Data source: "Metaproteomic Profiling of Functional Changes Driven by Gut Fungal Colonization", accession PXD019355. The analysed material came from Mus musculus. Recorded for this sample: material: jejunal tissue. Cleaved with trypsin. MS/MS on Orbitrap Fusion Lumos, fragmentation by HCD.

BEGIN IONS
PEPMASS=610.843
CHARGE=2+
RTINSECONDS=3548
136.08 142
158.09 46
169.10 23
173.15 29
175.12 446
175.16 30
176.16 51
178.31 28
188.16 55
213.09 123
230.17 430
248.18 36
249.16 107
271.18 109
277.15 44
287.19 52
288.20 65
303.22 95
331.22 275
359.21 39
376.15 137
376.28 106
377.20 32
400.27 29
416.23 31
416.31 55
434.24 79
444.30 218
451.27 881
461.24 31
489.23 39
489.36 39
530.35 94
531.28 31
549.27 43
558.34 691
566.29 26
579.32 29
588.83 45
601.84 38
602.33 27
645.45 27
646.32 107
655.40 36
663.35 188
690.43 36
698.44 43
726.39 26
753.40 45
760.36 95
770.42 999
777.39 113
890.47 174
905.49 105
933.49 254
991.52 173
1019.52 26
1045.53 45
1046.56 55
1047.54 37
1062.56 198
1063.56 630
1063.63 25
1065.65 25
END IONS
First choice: (+229.16)-TLNPDYIR
Match confidence: very strong, 99%
Calculated mass: 1219.6764 Da | Explained intensity: 75% | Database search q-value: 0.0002
Peak annotations: Y immonium = 136.08, y1-17 = 158.09, y1 = 175.12, int. PD = 213.09, whole tag = 230.17, int. YI-28 = 249.16, y2-17 = 271.18, int. YI = 277.15, y2 = 288.20, a1 = 303.22, b1 = 331.22, int. PDY = 376.15, a2 = 416.31, y3-17 = 434.24, b2 = 444.30, y3 = 451.27, int. PDYI = 489.23, a3 = 530.35, y4-17 = 549.27, b3 = 558.34, y4 = 566.29, p-18(2+) = 601.84, p-17(2+) = 602.33, y5-17 = 646.32, b4 = 655.40, y5 = 663.35, b5-17 = 753.40, y6-17 = 760.36, b5 = 770.42, y6 = 777.39, y7 = 890.47, a6 = 905.49, b6 = 933.49